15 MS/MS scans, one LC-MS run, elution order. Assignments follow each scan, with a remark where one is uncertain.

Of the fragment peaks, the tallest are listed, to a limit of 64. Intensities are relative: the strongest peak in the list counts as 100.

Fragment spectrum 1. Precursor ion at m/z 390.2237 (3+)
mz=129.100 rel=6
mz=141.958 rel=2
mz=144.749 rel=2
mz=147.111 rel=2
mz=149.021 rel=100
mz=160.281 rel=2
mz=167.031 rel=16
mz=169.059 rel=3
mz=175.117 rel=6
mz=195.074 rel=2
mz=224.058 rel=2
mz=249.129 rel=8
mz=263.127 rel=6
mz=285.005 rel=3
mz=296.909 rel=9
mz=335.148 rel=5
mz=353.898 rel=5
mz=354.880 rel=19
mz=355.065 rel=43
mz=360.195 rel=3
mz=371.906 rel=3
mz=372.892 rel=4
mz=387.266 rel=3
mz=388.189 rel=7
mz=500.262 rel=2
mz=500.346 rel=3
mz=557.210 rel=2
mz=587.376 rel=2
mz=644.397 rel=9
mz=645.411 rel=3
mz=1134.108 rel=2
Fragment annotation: y1 +R 175.117, y3 +LV 387.266, y4 +L 500.346, y5 +S 587.376, y6 +G 644.397, b4 388.189, b5^2 +H 263.127, b7^2 +GS 335.148, a4 360.195
Best hit: RGSSHGSLLVR (strong)

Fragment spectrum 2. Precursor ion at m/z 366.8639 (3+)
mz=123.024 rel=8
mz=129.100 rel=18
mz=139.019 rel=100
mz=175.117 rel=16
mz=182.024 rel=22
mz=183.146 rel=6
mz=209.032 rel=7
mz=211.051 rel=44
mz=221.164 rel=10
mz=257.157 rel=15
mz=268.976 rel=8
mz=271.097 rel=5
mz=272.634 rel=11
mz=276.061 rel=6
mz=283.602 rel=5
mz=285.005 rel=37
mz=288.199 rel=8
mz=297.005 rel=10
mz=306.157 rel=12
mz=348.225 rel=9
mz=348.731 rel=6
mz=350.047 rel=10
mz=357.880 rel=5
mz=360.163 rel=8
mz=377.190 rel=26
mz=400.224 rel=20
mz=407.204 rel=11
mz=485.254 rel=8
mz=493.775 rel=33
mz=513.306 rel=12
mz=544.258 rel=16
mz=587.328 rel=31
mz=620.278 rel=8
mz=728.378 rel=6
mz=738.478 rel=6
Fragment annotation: y1 +R 175.117, y2 +M 306.157, y3 +T 407.204, y4 +H 544.258, y4^2 272.634, y6 +AL 728.378
Best hit: LQEALHTMR (strong)

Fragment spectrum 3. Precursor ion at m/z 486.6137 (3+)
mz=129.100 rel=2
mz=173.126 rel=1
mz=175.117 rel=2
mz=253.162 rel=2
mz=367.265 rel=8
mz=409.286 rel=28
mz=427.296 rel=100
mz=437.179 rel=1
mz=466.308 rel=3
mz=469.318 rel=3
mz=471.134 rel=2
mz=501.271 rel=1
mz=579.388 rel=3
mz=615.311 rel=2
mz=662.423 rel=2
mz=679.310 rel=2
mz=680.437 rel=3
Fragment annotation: y1 +R 175.117, y3 +M(ox)D 437.179, y5 +NK 679.310, b4 466.308, b5 +L 579.388, b6 +T 680.437, y4-CH4SO 501.271, y5-CH4SO 615.311, b2-NH3 253.162, b6-H2O 662.423
Best hit: IRPVLTVNKM(ox)DR (strong)

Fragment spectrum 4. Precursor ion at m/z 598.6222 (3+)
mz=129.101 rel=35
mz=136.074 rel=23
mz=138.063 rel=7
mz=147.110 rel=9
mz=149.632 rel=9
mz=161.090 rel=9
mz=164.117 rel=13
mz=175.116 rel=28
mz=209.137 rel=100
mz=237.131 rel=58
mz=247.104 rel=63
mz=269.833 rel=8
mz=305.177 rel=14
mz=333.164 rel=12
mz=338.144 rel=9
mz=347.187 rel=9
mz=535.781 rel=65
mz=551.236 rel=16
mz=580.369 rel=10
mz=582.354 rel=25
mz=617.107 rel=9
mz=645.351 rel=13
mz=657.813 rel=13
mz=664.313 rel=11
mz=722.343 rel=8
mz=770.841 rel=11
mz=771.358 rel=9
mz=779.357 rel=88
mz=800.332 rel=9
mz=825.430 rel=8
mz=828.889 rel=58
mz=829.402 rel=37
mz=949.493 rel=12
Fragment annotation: y1 +R 175.116, y9^2 535.781, y11^2 +ED 657.813, y12^2 +E 722.343, y13^2 +N 779.357, y14^2 +V 828.889, b2 +HV 237.131, y13-NH3^2 770.841, b3-H2O 333.164, a2 209.137, immonium Y 136.074
Best hit: HVNEEDGATFYVTRR (strong)

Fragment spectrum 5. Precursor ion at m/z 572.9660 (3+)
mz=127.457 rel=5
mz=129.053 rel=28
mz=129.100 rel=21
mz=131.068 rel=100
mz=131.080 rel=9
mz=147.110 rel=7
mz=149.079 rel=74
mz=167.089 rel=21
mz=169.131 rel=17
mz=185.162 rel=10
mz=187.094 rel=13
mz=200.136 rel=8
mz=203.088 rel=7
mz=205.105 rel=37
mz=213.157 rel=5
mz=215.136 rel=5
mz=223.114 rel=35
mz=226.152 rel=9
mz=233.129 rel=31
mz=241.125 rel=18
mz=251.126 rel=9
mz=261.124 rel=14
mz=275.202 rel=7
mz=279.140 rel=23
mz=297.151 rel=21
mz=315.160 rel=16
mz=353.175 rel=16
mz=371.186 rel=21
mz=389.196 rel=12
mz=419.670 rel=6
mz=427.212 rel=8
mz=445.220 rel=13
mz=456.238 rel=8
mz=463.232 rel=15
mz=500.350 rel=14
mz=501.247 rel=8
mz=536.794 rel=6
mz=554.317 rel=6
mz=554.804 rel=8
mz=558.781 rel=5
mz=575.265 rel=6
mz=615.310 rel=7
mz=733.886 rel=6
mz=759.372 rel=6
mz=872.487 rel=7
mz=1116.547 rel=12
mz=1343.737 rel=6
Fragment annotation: y1 +K 147.110, y2 +K 275.202, y4 +PK 500.350, y7 +DEQ 872.487, y9 +DE 1116.547, y9^2 558.781, y10^2 +L 615.310, b2 +M(ox)L 261.124, y1-H2O 129.100, a2 233.129
Best hit: M(ox)LLNLDEDEQPKKK (strong)

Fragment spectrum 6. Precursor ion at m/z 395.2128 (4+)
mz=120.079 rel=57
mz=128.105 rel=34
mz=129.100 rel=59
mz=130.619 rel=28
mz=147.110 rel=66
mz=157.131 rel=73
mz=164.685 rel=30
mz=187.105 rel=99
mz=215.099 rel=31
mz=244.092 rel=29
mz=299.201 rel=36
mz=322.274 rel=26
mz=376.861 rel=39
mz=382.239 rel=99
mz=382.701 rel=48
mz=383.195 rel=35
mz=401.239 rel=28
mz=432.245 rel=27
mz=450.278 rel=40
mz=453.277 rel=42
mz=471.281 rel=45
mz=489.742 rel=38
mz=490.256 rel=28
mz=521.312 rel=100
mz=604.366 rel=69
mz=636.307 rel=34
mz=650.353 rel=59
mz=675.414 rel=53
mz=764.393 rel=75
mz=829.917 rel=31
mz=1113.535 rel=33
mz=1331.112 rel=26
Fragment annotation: y1 +K 147.110, y3 +FR 450.278, y4 +A 521.312, y5 +E 650.353, y6 +N 764.393, y6^2 382.701, y8^2 +DV 489.742, b3 +KGL 299.201, b5 +TA 471.281, y1-H2O 129.100, b4-H2O 382.239, b5-H2O 453.277, int DV-CO 187.105, int DV 215.099, int NE 244.092, immonium F 120.079
Best hit: KGLTAEDVNEAFRK (strong)

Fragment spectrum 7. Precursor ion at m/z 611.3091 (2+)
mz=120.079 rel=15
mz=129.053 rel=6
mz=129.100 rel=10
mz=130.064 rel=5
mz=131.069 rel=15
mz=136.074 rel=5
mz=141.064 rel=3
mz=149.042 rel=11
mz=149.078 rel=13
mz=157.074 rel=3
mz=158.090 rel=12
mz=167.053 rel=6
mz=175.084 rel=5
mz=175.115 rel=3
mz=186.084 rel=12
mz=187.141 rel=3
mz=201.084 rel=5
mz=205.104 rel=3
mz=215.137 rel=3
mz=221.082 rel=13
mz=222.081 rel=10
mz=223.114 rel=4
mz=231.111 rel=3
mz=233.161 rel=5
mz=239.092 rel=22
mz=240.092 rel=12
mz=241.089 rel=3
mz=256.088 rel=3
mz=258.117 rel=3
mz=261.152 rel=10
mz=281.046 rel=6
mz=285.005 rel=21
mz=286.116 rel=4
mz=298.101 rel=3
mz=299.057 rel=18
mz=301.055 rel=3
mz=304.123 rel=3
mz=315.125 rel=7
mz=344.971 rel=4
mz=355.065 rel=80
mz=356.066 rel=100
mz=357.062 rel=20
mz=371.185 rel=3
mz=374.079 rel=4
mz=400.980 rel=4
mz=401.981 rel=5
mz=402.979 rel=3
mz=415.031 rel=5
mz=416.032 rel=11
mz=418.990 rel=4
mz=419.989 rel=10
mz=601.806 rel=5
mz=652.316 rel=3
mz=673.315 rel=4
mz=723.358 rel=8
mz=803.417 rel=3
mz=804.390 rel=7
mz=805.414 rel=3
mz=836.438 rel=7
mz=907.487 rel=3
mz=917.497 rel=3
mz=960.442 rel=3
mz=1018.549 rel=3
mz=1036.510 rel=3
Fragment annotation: y2 +NK 261.152, y5 +EYV 652.316, y6 +A 723.358, y7 +L 836.438, y8 +A 907.487, y9 +E 1036.510, b2 +NA 186.084, b3 +E 315.125, y1-H2O 129.100, b3-NH3 298.101, a2 158.090, immonium Y 136.074
Best hit: NAEALAEYVNK (strong)

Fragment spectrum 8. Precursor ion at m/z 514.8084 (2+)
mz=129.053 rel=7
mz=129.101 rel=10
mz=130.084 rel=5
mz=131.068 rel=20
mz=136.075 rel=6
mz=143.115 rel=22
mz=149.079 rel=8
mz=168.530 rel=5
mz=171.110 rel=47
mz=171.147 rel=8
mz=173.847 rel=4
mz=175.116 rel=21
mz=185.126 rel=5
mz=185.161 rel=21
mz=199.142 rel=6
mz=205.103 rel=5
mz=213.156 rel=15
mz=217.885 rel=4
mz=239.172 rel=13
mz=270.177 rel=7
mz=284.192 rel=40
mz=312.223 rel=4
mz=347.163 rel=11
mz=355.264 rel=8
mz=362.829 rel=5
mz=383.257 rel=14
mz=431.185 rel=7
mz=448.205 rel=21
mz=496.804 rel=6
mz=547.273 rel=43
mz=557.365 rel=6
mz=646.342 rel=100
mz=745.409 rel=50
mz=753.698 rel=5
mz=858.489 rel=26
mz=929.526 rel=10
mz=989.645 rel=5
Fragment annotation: y1 +R 175.116, y3 +GD 347.163, y4 +T 448.205, y5 +V 547.273, y6 +V 646.342, y7 +V 745.409, y8 +L 858.489, y9 +A 929.526, b2 +VA 171.110, b3 +L 284.192, b4 +V 383.257, y4-NH3 431.185, a2 143.115, a4 355.264, int VV-CO 171.147, int AL 185.126, int LV-CO 185.161, int VV 199.142, int LV 213.156, int LVV 312.223
Best hit: VALVVVTGDR (very strong)

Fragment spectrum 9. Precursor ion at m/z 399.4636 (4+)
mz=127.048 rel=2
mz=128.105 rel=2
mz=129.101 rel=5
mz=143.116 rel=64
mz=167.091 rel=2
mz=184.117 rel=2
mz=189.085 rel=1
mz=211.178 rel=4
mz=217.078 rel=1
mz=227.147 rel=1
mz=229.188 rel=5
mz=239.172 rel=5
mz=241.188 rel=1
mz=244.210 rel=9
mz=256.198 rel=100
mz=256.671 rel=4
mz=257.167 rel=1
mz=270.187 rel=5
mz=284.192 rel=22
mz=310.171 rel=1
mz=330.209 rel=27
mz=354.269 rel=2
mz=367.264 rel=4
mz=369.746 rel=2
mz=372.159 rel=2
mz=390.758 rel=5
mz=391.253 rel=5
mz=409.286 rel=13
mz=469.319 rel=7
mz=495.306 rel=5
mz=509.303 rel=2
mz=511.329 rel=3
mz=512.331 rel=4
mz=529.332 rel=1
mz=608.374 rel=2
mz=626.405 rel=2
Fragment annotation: y2 +YK 310.171, y4 +AK 509.303, y5 +V 608.374, y1-H2O 129.101
Best hit: GDLKEVSEEVAKYK (weak)

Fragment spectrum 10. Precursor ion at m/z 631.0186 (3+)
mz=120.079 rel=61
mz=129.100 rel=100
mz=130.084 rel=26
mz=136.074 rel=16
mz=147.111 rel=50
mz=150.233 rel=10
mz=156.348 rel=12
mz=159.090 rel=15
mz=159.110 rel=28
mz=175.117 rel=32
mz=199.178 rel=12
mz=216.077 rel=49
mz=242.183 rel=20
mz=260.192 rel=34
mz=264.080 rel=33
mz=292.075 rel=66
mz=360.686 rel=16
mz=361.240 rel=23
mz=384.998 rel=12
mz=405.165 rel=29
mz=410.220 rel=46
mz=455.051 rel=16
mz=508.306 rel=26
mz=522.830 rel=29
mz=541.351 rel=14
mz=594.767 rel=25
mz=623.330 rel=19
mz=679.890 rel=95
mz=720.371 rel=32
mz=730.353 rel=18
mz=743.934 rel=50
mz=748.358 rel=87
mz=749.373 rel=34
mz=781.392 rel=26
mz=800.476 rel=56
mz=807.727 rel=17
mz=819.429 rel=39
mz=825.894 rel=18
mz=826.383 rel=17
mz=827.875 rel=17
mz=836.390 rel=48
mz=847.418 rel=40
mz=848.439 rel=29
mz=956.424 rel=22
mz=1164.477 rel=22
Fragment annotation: y1 +R 175.117, y4 +PLR 541.351, y8^2 522.830, y12^2 679.890, y13^2 +K 743.934, y14^2 +L 800.476, b2 +C(cam)M 292.075, b3 +L 405.165, a2 264.080, immonium Y 136.074
Best hit: C(cam)MLKGAADYLVKPLRR (strong)

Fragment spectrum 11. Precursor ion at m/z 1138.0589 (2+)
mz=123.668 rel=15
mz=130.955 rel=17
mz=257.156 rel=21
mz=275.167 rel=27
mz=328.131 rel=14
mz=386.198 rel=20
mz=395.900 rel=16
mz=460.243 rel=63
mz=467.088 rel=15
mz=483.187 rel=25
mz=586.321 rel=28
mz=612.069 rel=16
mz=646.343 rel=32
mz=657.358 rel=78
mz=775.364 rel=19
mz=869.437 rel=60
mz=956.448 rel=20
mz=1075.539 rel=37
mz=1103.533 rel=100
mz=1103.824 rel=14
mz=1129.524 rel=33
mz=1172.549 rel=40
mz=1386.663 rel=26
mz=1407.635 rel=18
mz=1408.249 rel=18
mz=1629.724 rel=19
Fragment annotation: y2 +QK 275.167, y4 +GQ 460.243, y6 +SV 646.343, y10 1172.549, b5 586.321, b6 +A 657.358, b8 +PD 869.437, b10 +SF 1103.533, b12 +PW 1386.663, b14 +NE 1629.724, y2-H2O 257.156, y3-NH3 386.198, a10 1075.539, prec-NH3^2 1129.524
Best hit: RQTSLAPDSFPWNESVGQQK (strong)

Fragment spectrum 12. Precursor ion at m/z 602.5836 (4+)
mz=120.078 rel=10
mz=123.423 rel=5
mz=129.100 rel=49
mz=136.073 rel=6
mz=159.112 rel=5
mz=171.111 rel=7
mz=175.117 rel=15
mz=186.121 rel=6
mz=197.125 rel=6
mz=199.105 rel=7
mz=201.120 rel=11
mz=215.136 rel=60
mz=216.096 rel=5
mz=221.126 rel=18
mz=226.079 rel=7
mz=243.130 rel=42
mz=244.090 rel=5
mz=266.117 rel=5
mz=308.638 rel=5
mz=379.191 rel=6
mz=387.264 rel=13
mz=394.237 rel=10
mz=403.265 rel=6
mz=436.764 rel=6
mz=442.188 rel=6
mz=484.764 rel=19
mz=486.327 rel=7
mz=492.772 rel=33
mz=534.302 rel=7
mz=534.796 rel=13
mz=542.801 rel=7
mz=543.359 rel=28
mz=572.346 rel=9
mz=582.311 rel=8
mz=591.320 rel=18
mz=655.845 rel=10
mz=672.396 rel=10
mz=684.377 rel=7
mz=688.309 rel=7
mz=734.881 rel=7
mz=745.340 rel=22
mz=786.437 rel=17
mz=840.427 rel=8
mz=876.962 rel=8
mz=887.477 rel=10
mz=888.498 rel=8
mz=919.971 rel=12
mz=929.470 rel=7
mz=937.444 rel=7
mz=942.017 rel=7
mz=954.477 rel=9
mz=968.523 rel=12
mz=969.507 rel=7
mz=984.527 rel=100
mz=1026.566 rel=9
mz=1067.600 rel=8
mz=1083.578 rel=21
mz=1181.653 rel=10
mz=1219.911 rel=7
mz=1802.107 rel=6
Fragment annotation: y1 +R 175.117, y3 +LV 387.264, y5 +GV 543.359, y6 +E 672.396, y7 +N 786.437, y8 +T 887.477, y9 +P 984.527, y9^2 492.772, y16^2 942.017, y18^3 +PA 684.377, b2 +LE 243.130, y15-NH3^2 876.962, y17-H2O^2 968.523, a2 215.136, int PTNE 442.188
Best hit: LENPALREC(cam)LKVPTNEGVLVR (very strong)

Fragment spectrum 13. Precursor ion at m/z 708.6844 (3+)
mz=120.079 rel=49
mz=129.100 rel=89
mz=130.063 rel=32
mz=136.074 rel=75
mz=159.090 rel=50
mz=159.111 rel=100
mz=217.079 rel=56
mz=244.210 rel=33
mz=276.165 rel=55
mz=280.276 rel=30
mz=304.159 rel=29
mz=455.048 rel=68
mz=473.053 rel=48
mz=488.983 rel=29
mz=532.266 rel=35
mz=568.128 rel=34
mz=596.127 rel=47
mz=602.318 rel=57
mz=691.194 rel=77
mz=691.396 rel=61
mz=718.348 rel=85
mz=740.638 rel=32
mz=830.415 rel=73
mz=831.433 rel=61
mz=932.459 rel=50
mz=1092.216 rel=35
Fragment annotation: y2 +ER 304.159, y4 +DI 532.266, y5 +W 718.348, y6 +I 831.433, y7 +T 932.459, b6 602.318, b8 +ID 830.415, immonium W 159.090
Best hit: RIGTSSIDTTC(cam)TIWDIER (strong)

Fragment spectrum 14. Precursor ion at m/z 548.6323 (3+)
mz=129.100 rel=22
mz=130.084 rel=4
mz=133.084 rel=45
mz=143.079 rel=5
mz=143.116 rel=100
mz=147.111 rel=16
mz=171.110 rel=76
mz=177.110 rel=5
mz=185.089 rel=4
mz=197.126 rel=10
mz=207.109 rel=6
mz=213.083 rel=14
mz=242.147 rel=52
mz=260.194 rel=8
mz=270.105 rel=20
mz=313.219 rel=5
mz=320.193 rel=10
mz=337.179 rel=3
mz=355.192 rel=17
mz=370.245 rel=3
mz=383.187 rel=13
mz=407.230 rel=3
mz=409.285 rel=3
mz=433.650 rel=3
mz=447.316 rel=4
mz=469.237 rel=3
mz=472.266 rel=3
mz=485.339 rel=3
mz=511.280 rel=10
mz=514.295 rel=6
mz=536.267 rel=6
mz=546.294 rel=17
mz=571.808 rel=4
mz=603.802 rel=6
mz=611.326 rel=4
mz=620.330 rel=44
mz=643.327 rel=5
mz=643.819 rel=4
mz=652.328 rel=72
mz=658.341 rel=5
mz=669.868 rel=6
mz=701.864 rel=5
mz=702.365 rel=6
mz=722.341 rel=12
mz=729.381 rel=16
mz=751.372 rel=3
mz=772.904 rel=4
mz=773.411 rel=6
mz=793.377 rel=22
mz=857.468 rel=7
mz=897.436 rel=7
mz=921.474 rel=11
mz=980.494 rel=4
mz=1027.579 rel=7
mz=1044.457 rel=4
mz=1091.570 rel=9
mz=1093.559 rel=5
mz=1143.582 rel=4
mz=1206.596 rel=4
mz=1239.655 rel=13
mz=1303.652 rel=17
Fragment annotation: y1 +K 147.111, y2 +L 260.194, y3 +M(ox) 407.230, y4 +E 536.267, y5 +W 722.341, y6 +A 793.377, y7 +K 921.474, y9^2 +GL 546.294, y10 +D 1206.596, y10^2 603.802, y11 +P 1303.652, y11^2 652.328, y12^2 +V 701.864, y14^2 +AA 772.904, b2 +VA 171.110, b3 +A 242.147, y1-H2O 129.100, y1-NH3 130.084, y4-CH4SO 472.266, y6-CH4SO 729.381, y9-CH4SO 1027.579, y9-CH4SO^2 514.295, y10-CH4SO^2 571.808, y11-CH4SO 1239.655, y11-CH4SO^2 620.330, y11-H2O^2 643.327, y11-NH3^2 643.819, y12-CH4SO^2 669.868, b11-NH3 1091.570, a2 143.116, int AA 143.079, int PD-CO 185.089, int VP 197.126, int PD 213.083, int PDG 270.105, int LKA 313.219, int AVPD 383.187, int PDGLK 511.280, y12^2+i 702.365, y14^2+i 773.411
Best hit: VAAVPDGLKAWEM(ox)LK (very strong)

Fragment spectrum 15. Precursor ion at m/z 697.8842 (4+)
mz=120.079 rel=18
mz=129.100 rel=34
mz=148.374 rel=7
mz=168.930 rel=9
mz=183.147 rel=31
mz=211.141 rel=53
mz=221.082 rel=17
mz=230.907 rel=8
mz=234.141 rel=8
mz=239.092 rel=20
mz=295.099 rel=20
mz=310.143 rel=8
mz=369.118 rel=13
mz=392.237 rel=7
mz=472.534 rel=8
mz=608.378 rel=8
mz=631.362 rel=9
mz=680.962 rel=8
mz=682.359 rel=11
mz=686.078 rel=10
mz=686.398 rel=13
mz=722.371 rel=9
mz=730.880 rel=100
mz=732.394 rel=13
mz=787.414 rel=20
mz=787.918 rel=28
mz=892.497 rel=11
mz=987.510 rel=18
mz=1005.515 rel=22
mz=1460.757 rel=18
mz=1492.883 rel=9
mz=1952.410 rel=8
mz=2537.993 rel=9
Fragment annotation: y2 +SK 234.141, y11^2 682.359, y12 +P 1460.757, y12^2 730.880, y13^2 +I 787.414, y15^2 +PL 892.497, b9 1005.515, y1-H2O 129.100, y12-NH3^2 722.371, b9-H2O 987.510, immonium F 120.079, y13^2+i 787.918
Best hit: KILFEETGSPLIPLEEFREVNLSK (weak)

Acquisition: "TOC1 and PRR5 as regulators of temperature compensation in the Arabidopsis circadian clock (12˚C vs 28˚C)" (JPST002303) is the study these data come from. The sample originates from Arabidopsis thaliana. The enzyme used for digestion was trypsin. MS2 spectra: HCD, acquired on Orbitrap Exploris 480.